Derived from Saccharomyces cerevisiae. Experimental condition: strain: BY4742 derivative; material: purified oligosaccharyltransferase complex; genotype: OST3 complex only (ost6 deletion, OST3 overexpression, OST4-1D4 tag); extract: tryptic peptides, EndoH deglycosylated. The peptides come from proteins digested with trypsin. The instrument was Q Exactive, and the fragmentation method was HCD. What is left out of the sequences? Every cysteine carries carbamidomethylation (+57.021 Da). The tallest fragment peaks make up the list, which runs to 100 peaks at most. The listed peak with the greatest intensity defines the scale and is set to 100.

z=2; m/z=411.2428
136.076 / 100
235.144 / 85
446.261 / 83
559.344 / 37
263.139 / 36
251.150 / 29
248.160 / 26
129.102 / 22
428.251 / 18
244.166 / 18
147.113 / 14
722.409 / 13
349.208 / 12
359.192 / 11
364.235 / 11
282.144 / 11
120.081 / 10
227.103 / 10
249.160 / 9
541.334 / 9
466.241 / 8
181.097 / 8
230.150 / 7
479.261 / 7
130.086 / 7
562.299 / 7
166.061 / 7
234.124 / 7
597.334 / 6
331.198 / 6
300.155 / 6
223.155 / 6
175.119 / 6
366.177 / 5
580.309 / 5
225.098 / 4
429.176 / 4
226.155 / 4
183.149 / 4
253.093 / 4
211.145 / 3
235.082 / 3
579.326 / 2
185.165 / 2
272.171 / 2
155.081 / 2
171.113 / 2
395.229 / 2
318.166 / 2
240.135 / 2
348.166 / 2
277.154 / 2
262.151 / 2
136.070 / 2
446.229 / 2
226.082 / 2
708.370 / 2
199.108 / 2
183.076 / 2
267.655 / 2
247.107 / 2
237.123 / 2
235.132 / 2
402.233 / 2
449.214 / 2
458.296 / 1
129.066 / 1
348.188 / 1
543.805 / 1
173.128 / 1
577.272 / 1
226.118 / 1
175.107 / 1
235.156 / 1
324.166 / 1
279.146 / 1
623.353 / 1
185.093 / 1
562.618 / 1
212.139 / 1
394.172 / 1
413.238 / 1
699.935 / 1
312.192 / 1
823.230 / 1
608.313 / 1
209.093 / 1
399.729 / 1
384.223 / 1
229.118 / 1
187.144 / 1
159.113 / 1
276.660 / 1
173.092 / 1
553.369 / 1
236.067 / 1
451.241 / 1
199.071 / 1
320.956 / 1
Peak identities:
ion	m/z
y1	147.113
y2	248.160
y3	349.208
y4	446.261
y5	559.344
y6	722.409
b2	263.139
y1-H2O	129.102
y1-NH3	130.086
y2-H2O	230.150
y3-H2O	331.198
y4-H2O	428.251
y5-H2O	541.334
a2	235.144
precursor-H2O 2+	402.233
PT-CO internal	171.113
PT-H2O internal	181.097
IP-CO internal	183.149
PT internal	199.108
IP internal	211.145
YI-CO internal	249.160
YI internal	277.154
PTT-H2O internal	282.144
PTT internal	300.155
IPT internal	312.192
IPTT internal	413.238
Imm-Y	136.076
Putative peptide: VYIPTTK, 0.99
Mods: none
Monoisotopic mass: 820.4695 Da
Precursor mass error: +1.9 ppm
Intensity explained: 68%
Bond coverage: 6 of 6
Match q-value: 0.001
Protein's organism: Saccharomyces cerevisiae
Measured neutral mass: 820.471 Da
Peptide ends: one end was not made by the enzyme
Residues whose order the peaks leave open: none